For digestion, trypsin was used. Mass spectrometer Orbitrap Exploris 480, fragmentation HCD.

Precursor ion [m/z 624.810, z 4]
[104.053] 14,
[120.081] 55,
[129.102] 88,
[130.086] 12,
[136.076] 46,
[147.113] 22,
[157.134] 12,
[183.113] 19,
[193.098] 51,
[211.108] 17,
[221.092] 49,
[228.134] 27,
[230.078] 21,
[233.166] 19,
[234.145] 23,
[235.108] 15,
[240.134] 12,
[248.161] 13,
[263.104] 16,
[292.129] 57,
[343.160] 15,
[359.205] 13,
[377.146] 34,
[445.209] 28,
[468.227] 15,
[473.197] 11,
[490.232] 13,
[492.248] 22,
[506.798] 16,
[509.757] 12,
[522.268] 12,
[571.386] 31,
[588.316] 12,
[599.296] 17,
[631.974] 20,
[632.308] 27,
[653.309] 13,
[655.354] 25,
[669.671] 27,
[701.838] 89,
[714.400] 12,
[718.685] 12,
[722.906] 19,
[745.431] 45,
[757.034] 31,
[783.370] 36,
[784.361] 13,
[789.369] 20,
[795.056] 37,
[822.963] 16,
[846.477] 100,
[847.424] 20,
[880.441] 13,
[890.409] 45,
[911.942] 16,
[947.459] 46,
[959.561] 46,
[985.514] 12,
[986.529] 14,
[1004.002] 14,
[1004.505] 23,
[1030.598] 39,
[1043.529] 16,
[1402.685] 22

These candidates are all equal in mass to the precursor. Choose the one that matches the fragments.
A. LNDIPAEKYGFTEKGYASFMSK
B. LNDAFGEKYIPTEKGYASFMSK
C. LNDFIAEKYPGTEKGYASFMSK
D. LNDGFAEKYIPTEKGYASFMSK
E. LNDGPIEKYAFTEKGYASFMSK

The peptide is LNDFIAEKYPGTEKGYASFMSK (C).

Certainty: secure, 99%
Peak identities: Imm-M = 104.053 | Imm-F = 120.081 | y1-18 = 129.102 | y1-17 = 130.086 | Imm-Y = 136.076 | y1 = 147.113 | internal GY-28 = 193.098 | b2-17 = 211.108 | internal GY = 221.092 | b2 = 228.134 | internal ND = 230.078 | y2 = 234.145 | internal YA = 235.108 | internal DF = 263.104 | internal GYA = 292.129 | b3 = 343.160 | internal NDF = 377.146 | y13(3+) = 468.227 | b4-17 = 473.197 | b4 = 490.232 | internal AEKY = 492.248 | y9(2+) = 509.757 | y5 = 599.296 | y17(3+) = 631.974 | y17(3+) 13C = 632.308 | y12(2+) = 653.309 | y18(3+) = 669.671 | y13(2+) = 701.838 | y19(3+) = 718.685 | y20(3+) = 757.034 | y14(2+) = 783.370 | y21(3+) = 795.056 | y15(2+) = 847.424 | y8 = 890.409 | y16(2+) = 911.942 | y17(2+) = 947.459 | y18(2+) = 1004.002 | y18(2+) 13C = 1004.505 | y13 = 1402.685